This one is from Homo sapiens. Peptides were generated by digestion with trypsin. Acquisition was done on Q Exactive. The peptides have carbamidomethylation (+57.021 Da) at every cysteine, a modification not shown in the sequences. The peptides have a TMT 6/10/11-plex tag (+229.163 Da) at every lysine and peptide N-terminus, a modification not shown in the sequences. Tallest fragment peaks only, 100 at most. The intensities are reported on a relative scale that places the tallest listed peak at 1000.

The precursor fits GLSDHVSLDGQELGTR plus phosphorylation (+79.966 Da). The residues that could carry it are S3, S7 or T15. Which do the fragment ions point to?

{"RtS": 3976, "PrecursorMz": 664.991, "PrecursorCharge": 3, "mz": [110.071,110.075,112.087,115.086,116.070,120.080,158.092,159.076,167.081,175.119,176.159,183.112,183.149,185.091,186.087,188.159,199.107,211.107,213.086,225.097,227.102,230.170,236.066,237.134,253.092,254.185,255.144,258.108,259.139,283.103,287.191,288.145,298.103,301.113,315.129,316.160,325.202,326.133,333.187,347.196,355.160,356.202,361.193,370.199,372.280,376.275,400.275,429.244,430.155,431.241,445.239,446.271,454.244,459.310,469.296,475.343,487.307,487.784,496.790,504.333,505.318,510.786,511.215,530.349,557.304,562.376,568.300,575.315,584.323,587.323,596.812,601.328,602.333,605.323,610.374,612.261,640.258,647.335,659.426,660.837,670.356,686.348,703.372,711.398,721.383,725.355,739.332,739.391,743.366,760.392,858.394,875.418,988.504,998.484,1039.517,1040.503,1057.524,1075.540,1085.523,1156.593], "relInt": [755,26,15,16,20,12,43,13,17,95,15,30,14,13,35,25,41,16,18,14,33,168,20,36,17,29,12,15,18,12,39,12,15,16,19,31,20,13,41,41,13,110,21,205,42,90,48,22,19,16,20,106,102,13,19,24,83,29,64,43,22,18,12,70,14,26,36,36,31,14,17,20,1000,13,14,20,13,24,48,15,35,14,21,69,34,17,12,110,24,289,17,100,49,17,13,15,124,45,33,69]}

The modification is on S7: GLSDHVS[Phospho]LDGQELGTR. The fragment evidence, b5++ at 370.199, b4 at 602.333 and b5 at 739.391, agrees with S7 but not with S3. Fits S7, not T15: y4 at 446.271, y7 at 760.392 and y8 at 875.418.

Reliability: 99%
Ion assignments: b4 (602.333) | imm(H) (110.071) | y7 (760.392) | b5++ (370.199) | tag ion (230.170) | y10-H3PO4 (1057.524) | b5 (739.391) | y4 (446.271) | b7-H3PO4++ (454.244) | y8 (875.418) | y1 (175.119) | b3 (487.307) | y11-H3PO4 (1156.593) | a5 (711.398) | y9 (988.504) | b2 (400.275) | y1-NH3 (158.092) | a2 (372.280) | y3 (333.187) | b1 (287.191) | int. HV (237.134) | b9-H3PO4++ (568.300) | y5 (575.315) | int. GQ (186.087) | b5-H2O (721.383) | b4-H2O (584.323) | y3-NH3 (316.160) | y12-H3PO4++ (647.335) | y7-NH3 (743.366) | y4-NH3 (429.244) | b5-H2O++ (361.193) | y6 (703.372) | int. GQE (315.129) | b3-H2O (469.296) | int. DGQE (430.155) | b8-H3PO4++ (510.786) | y2-NH3 (259.139) | int. DH (253.092) | b12-H3PO4++ (725.355) | y8-NH3 (858.394) | b10-H3PO4++ (596.812) | int. DGQ (301.113) | int. QE (258.108) | b11-H3PO4++ (660.837) | imm(R-NH3) (112.087) | int. DH-CO (225.097) | y5-H2O (557.304) | y6-NH3 (686.348) | a3 (459.310) | int. GT (159.076)